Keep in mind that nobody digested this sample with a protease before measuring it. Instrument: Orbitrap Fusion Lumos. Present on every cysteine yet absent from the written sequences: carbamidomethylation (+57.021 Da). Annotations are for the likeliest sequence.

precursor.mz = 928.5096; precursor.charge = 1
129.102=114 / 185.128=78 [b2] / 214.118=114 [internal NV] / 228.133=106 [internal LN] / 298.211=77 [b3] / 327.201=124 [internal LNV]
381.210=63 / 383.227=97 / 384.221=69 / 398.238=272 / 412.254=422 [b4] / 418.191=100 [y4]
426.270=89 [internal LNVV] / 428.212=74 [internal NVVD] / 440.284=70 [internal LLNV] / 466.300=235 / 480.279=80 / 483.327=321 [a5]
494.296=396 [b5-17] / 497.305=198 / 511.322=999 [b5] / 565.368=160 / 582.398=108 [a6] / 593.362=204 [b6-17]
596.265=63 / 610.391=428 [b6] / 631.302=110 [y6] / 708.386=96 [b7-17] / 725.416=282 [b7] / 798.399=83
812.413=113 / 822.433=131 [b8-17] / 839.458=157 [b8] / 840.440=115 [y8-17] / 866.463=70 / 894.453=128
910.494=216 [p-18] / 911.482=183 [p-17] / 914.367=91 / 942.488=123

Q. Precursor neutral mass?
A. Neutral mass = 1 × (m/z − 1.00728) = 927.502 Da.

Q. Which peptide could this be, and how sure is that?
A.
1) ALLNVVDNA, high

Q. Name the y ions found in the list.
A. y4 and y6.